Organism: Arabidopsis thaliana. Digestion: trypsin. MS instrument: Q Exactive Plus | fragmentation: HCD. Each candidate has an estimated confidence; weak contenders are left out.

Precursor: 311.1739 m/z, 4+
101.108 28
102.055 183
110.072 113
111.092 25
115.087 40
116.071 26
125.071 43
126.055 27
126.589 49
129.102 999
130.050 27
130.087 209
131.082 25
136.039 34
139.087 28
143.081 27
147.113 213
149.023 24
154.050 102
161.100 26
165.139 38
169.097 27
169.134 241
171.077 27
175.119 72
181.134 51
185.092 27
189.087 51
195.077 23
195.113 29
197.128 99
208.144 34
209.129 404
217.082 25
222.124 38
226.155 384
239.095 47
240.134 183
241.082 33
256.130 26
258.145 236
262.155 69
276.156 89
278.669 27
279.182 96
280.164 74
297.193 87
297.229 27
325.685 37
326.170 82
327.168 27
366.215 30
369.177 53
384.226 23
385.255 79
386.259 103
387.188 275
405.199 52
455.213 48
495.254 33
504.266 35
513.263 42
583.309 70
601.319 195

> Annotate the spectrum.
129.10 → y1-H2O
209.13 → b2-NH3
226.16 → b2
387.19 → y3-H2O
169.13 → internal-PV-CO
258.15 → y2-H2O
147.11 → y1
130.09 → y1-NH3
601.32 → y5
102.06 → imm. E
197.13 → internal-PV
279.18 → b3-H2O
276.16 → y2
297.19 → b3
326.17 → internal-PVE
280.16 → b3-NH3
583.31 → y5-H2O
405.20 → y3
189.09 → internal-SE-CO
455.21 → internal-PVEE
513.26 → b5
504.27 → y4
208.14 → b2-H2O
495.25 → b5-H2O
366.22 → b4-H2O
101.11 → a1
169.10 → internal-PA
256.13 → internal-PAS
217.08 → internal-SE
384.23 → b4

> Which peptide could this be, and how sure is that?
KPASEKPVEEK (prob. 0.99)

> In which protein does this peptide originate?
Histone H2B.11 (At5g59910, P40283), residues 13 to 23.